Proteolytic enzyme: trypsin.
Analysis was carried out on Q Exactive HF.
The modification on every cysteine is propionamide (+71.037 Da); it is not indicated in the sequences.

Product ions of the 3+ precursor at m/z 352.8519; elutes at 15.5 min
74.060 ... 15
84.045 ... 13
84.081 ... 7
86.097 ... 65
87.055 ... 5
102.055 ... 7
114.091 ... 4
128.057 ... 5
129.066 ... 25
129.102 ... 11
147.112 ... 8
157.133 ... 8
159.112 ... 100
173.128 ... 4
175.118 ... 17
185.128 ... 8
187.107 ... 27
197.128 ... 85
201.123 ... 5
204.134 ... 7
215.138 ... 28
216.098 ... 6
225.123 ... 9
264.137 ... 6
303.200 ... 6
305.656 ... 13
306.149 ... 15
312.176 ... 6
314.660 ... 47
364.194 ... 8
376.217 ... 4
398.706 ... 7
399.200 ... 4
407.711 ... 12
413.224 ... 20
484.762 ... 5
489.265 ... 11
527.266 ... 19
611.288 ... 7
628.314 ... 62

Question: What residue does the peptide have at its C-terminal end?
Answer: The residue is arginine (R).

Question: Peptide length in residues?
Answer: It has 9 residues.

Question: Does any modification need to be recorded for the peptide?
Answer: No, none to report.

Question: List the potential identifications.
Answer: EISVTNTHR
Probability correct: 99%

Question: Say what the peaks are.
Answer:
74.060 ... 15 T immonium
84.045 ... 13 E-H2O immonium
84.081 ... 7 ?
86.097 ... 65 L/I immonium
87.055 ... 5 N immonium
102.055 ... 7 a1
114.091 ... 4 ?
128.057 ... 5 ?
129.066 ... 25 ?
129.102 ... 11 ?
147.112 ... 8 ?
157.133 ... 8 ?
159.112 ... 100 SV-CO internal
173.128 ... 4 IS-CO internal
175.118 ... 17 y1
185.128 ... 8 ?
187.107 ... 27 SV internal
197.128 ... 85 ?
201.123 ... 5 IS internal
204.134 ... 7 ?
215.138 ... 28 a2
216.098 ... 6 TN internal
225.123 ... 9 b2-H2O
264.137 ... 6 y4(2+)
303.200 ... 6 ?
305.656 ... 13 y5-H2O(2+)
306.149 ... 15 y5-NH3(2+)
312.176 ... 6 y2
314.660 ... 47 y5(2+)
364.194 ... 8 y6(2+)
376.217 ... 4 ?
398.706 ... 7 y7-H2O(2+)
399.200 ... 4 y7-NH3(2+)
407.711 ... 12 y7(2+)
413.224 ... 20 y3
484.762 ... 5 ?
489.265 ... 11 ?
527.266 ... 19 y4
611.288 ... 7 y5-NH3
628.314 ... 62 y5

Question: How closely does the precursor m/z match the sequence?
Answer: From the calculated m/z, 352.8526, an error of -2.0 ppm follows.

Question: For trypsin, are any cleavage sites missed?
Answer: There are none.